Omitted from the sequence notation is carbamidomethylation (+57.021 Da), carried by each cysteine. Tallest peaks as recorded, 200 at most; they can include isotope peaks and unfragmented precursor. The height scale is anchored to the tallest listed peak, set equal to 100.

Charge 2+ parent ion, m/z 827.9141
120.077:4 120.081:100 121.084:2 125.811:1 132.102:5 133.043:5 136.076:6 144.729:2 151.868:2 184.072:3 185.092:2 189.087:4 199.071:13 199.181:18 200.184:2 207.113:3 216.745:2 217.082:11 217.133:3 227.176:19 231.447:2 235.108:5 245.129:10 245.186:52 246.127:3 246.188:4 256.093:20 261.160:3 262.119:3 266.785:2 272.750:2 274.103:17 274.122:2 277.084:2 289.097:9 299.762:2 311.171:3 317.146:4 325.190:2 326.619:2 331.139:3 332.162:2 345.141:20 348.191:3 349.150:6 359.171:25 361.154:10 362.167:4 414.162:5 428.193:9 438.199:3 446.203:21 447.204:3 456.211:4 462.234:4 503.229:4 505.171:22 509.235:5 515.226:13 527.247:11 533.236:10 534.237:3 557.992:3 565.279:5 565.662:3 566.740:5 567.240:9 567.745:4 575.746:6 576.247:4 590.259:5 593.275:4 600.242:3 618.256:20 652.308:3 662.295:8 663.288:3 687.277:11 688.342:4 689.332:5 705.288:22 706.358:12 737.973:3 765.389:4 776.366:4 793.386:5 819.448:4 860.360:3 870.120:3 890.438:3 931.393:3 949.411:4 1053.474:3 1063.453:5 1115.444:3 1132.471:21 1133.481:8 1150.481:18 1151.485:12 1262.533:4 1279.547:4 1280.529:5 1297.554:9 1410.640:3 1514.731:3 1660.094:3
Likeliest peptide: DTGACISPFNSFLLL
Conf.: very strong, 99%
Mods: only the fixed ones; Monoisotopic mass: 1653.8072 Da; Backbone bonds with an ion: 12 of 14; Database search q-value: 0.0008; Residues whose order the peaks leave open: D1-T2, P8-F9
Fragment assignments: 120.081 Imm-F, 121.084 Imm-F 13C, 132.102 y1, 133.043 Imm-C(cam), 185.092 int SP, 189.087 a2, 199.071 b2-H2O, 207.113 int SF-CO, 217.082 b2, 217.133 int PF-CO, 227.176 y2-H2O, 235.108 int SF, 245.129 int PF, 245.186 y2, 246.127 int CI-CO, 246.188 y2 13C, 256.093 b3-H2O, 261.160 int FL, 262.119 int FN, 274.103 b3, 274.122 int CI, 289.097 int GAC, 317.146 a4, 331.139 int FNS-H2O, 332.162 int SPF, 345.141 b4, 348.191 int SFL, 349.150 int FNS, 359.171 int PFN, 361.154 int CIS, 446.203 int SPFN, 447.204 int SPFN 13C, 462.234 int NSFL, 505.171 b5, 590.259 a6, 593.275 int PFNSF, 600.242 b6-H2O, 618.256 b6, 687.277 b7-H2O, 705.288 b7, 706.358 int PFNSFL, 931.393 b9-H2O, 949.411 b9, 1063.453 b10, 1132.471 b11-H2O, 1133.481 b11-H2O 13C, 1150.481 b11, 1151.485 b11 13C, 1279.547 b12-H2O, 1280.529 b12-NH3, 1297.554 b12, 1410.640 b13

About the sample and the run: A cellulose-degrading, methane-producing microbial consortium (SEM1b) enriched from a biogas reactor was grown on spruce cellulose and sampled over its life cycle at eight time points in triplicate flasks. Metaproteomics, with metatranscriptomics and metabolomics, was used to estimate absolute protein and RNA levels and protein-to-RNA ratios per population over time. Sample conditions: organism: SEM1b microbial consortium (Ruminiclostridium thermocellum, Coprothermobacter proteolyticus, Methanothermobacter thermautotrophicus and others); material: cells from culture; medium: spruce cellulose medium; time: 38 h. enzyme=trypsin. Fragment spectra were generated by HCD and measured on Q Exactive.